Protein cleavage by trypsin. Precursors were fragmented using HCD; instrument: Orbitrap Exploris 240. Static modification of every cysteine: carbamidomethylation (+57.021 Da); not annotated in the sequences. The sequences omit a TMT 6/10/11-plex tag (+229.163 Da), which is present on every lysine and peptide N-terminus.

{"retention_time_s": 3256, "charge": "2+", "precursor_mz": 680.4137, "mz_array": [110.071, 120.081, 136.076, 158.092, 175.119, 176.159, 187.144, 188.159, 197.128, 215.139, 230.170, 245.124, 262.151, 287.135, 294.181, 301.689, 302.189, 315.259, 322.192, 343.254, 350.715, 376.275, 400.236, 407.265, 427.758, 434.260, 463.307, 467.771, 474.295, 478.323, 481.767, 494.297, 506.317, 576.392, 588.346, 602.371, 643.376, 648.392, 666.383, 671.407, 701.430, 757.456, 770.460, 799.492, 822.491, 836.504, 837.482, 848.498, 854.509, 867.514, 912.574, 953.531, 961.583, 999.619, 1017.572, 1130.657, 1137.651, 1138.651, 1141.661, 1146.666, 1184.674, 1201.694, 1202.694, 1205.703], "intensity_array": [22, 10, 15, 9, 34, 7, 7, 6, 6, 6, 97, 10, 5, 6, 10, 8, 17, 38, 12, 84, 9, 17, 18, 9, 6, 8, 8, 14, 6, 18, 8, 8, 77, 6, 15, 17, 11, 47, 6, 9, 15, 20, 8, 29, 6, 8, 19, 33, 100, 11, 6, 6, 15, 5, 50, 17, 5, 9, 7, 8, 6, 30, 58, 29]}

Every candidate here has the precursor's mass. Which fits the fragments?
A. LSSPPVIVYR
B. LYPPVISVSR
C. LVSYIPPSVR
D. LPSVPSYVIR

B: LYPPVISVSR. b and y ions matched in the spectrum: 3 for A, 10 for B, 4 for C and 3 for D.

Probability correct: 0.99
Annotation: y8 = 854.509 | tag ion = 230.170 | b1 = 343.254 | b2 = 506.317 | y9 = 1017.572 | a1 = 315.259 | y1 = 175.119 | b5 = 799.492 | y7 = 757.456 | y8-NH3 = 837.482 | a2 = 478.323 | Imm-Y = 136.076 | y6-NH3 2+ = 322.192 | y6-NH3 = 643.376 | y2-NH3 = 245.124 | int. PPV = 294.181 | parent-H2O 2+ = 671.407 | int. PPVI = 407.265 | y1-NH3 = 158.092 | int. PPVIS = 494.297 | y8-H2O = 836.504 | int. PV = 197.128 | y8 2+ = 427.758 | b6 = 912.574 | y2 = 262.151